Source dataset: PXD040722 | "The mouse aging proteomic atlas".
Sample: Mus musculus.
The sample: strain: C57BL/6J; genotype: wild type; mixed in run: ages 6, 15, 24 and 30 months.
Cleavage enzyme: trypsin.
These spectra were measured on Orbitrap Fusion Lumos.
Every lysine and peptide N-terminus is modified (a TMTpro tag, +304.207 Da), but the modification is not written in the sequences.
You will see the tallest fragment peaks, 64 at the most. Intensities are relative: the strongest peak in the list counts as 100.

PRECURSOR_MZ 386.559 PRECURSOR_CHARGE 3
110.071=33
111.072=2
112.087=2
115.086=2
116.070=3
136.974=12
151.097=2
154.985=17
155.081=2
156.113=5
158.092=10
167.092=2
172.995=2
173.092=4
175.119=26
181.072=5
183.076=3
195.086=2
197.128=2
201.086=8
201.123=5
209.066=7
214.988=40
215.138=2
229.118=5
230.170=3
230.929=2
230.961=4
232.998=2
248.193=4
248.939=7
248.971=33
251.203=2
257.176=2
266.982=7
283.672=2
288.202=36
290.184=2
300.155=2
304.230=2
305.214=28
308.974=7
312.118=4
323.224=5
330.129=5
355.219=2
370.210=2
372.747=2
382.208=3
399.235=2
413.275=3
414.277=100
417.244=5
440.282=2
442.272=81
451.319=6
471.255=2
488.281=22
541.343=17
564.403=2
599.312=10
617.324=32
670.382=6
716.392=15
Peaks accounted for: 175.119 is y1; 288.202 is y2; 417.244 is y3; 488.281 is y4; 617.324 is y5; 716.392 is y6; 442.272 is b1; 541.343 is b2; 670.382 is b3; 158.092 is y1-NH3; 399.235 is y3-H2O; 471.255 is y4-NH3; 599.312 is y5-H2O; 414.277 is a1; 173.092 is internal EA-CO; 183.076 is internal EA-H2O; 201.086 is internal EA; 201.123 is internal VE-CO; 229.118 is internal VE; 300.155 is internal VEA; 312.118 is internal EAE-H2O; 330.129 is internal EAE; 110.071 is H immonium; 112.087 is R-NH3 immonium; 305.214 is whole tag
Putative peptide: HVEAELR
How sure: very high
Mods: only the fixed ones; Theoretical neutral mass: 1156.6525 Da; Cleavages seen: 6 of 6; From protein: Protein phosphatase 1 regulatory subunit 21 (Ppp1r21, Q3TDD9); Location: 135-141; Organism: Mus musculus